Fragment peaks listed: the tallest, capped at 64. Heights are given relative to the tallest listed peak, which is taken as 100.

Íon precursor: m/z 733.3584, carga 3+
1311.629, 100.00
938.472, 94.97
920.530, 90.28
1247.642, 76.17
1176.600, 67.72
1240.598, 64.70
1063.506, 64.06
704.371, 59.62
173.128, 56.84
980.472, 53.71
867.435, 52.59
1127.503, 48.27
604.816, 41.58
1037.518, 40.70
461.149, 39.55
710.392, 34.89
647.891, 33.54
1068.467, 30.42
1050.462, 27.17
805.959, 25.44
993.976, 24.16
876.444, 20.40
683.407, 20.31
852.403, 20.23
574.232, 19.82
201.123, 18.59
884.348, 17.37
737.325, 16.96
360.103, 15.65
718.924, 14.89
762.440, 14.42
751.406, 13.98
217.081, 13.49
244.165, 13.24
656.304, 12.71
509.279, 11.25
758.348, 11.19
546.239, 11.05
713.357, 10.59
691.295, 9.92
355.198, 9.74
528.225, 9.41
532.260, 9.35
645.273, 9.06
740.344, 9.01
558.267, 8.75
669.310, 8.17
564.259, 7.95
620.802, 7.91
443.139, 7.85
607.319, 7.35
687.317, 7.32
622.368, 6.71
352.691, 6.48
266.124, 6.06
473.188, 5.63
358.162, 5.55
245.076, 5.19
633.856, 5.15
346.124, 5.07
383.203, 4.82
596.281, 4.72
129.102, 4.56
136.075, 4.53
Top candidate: SITDEDILALM[+15.9949]NDELHQPK
Reliability: 99%
Formula: C93H152N24O35S; Calculated mass: 2197.0573 Da; Explained intensity: 46%; Bonds covered: 10 of 18; Stretches of unproven order: S1-I2, T3-E5, D6-L8, N12-D13, H16-Q17, P18-K19
Fragment ions:
1311.629 → y11
1247.642 → y11-CH4SO
1176.600 → y10-CH4SO
1240.598 → y10
1063.506 → y9-CH4SO
173.128 → a2
980.472 → y8
1127.503 → y9
461.149 → internal TDED
201.123 → b2
360.103 → internal DED
751.406 → y6
244.165 → y2
509.279 → y4
546.239 → b5
355.198 → y3-NH3
528.225 → b5-H2O
532.260 → y9-CH4SO++
564.259 → y9++
620.802 → y10++
622.368 → y5
473.188 → internal DEDI
358.162 → internal EDI
346.124 → internal TDE
129.102 → y1-H2O

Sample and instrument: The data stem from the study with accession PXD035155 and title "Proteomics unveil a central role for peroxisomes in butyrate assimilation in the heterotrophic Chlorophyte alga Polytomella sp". The sample was prepared from Polytomella sp. SAG 198.80. Digestion protease: trypsin. MS used: Q Exactive HF.